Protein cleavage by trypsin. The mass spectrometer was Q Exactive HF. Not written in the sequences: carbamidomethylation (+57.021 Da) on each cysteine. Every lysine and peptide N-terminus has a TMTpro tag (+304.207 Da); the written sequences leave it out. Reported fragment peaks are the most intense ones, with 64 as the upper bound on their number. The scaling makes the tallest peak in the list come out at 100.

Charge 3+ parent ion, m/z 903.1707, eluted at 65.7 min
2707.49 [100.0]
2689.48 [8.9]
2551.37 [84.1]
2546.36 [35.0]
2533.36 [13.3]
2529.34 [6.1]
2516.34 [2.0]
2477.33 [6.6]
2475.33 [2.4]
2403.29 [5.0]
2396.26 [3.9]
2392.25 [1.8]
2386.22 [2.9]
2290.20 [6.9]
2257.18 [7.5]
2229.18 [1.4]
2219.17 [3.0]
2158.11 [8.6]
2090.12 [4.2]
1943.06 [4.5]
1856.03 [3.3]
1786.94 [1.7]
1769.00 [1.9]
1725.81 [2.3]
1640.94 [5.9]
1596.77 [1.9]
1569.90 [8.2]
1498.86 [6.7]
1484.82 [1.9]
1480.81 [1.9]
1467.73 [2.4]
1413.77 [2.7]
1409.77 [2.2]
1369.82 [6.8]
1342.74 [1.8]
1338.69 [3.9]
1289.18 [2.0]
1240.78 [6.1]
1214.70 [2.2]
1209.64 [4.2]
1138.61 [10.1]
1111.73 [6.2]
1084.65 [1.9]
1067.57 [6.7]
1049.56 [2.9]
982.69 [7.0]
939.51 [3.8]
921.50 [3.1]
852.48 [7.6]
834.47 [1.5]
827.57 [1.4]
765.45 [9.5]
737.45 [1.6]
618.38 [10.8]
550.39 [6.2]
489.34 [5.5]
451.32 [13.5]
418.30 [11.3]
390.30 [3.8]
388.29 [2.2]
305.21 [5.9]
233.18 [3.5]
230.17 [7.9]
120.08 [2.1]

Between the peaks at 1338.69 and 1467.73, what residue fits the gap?
For a gap of 129.04, the match is glutamate (E), with residue mass 129.04.

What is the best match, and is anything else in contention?
LAEFSSQAAEEEEKVK
Confidence in the match: almost certain
Next best: -

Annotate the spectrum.
Imm-F at 120.08 | whole tag at 305.21 | a_1+ at 390.30 | b_1+ at 418.30 | y_1+ at 451.32 | b_2+ at 489.34 | y_2+ at 550.39 | b_3+ at 618.38 | a_4+ at 737.45 | b_4+ at 765.45 | b_5-H2O+ at 834.47 | b_5+ at 852.48 | b_6-H2O+ at 921.50 | b_6+ at 939.51 | y_3+ at 982.69 | b_7-H2O+ at 1049.56 | b_7+ at 1067.57 | y_4+ at 1111.73 | b_8+ at 1138.61 | b_9+ at 1209.64 | y_5+ at 1240.78 | b_10+ at 1338.69 | y_6+ at 1369.82 | b_11+ at 1467.73 | y_7+ at 1498.86 | y_8+ at 1569.90 | b_12+ at 1596.77 | y_9+ at 1640.94 | b_13+ at 1725.81 | y_10+ at 1769.00 | y_11+ at 1856.03 | y_12+ at 1943.06 | y_13+ at 2090.12 | b_14+ at 2158.11 | y_14+ at 2219.17 | a_15+ at 2229.18 | b_15+ at 2257.18 | y_15+ at 2290.20 | precursor+ at 2707.49

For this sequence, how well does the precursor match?
The computed m/z is 903.1705; the error is therefore +0.2 ppm.

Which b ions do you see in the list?
b1, b2, b3, b4, b5, b6, b7, b8, b9, b10, b11, b12, b13, b14 and b15.